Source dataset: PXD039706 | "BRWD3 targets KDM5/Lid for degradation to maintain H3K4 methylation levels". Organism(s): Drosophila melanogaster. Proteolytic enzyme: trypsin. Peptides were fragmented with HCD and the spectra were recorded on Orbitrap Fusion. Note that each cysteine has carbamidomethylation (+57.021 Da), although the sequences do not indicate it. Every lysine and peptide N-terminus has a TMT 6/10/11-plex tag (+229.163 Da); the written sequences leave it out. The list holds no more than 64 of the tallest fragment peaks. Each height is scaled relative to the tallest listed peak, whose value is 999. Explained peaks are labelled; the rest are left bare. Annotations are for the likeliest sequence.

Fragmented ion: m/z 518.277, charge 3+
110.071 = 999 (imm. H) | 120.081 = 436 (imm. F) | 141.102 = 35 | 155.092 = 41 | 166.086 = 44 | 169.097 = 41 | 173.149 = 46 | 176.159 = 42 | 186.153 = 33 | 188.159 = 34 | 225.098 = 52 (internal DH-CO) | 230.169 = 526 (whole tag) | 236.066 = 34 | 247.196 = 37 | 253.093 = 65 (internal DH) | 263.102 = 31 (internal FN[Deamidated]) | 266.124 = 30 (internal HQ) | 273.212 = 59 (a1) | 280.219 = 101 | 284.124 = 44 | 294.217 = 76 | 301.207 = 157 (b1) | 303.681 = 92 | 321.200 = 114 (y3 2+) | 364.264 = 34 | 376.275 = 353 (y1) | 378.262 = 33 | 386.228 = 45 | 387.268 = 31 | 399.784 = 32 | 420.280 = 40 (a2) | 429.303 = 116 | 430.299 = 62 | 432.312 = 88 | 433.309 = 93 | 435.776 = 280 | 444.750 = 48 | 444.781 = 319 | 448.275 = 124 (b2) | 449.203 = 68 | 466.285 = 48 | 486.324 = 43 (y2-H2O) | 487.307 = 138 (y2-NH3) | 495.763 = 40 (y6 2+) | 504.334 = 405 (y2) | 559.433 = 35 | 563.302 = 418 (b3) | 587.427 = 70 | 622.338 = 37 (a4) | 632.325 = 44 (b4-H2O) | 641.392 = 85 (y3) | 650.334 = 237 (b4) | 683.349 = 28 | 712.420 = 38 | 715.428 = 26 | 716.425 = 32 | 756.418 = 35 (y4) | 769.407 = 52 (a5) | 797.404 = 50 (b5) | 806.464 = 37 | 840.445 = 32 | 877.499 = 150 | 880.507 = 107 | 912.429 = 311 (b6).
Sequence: AFN[Deamidated]SFDHQK (prob. 99%)
Chemical formula: C65[13C]8H107N15[15N]2O20 | Monoisotopic mass: 1551.8087 Da | Intensity explained: 66% | Cleavages seen: 8 of 8 | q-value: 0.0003 | Precursor neutral mass: 1551.809 Da | Order taken from the database: none